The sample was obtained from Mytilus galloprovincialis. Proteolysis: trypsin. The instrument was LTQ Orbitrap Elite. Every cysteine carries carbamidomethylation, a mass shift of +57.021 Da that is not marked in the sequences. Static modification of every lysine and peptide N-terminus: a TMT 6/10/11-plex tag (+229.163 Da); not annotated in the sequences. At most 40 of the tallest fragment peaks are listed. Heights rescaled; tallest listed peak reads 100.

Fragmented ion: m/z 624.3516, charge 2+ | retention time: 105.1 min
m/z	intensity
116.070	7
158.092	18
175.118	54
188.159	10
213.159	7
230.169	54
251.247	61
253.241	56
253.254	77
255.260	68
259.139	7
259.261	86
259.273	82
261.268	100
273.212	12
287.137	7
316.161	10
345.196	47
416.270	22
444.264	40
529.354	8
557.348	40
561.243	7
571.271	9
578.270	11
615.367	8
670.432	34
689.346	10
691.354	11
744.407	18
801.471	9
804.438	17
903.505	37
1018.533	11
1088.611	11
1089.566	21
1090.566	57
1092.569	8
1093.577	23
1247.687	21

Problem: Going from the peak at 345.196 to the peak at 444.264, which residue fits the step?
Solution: The residue mass of valine (V) is 99.068, which matches the gap of 99.068.

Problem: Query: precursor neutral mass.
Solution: Subtract 1.00728 from the m/z and multiply the result by 2: 1246.689 Da.

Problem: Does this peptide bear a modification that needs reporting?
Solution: No.

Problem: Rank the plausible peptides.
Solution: DVILMGGGTR - 0.99

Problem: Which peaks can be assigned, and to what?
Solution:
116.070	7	n/a
158.092	18	y1-NH3
175.118	54	y1
188.159	10	n/a
213.159	7	n/a
230.169	54	intact tag
251.247	61	n/a
253.241	56	n/a
253.254	77	n/a
255.260	68	n/a
259.139	7	y2-NH3
259.261	86	n/a
259.273	82	n/a
261.268	100	n/a
273.212	12	n/a
287.137	7	n/a
316.161	10	y3-NH3
345.196	47	b1
416.270	22	a2
444.264	40	b2
529.354	8	a3
557.348	40	b3
561.243	7	y6-NH3
571.271	9	n/a
578.270	11	y6
615.367	8	n/a
670.432	34	b4
689.346	10	n/a
691.354	11	y7
744.407	18	n/a
801.471	9	b5
804.438	17	y8
903.505	37	y9
1018.533	11	n/a
1088.611	11	n/a
1089.566	21	n/a
1090.566	57	n/a
1092.569	8	n/a
1093.577	23	n/a
1247.687	21	prec

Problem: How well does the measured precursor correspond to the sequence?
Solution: Calculated m/z 624.3526 implies an error of -1.6 ppm.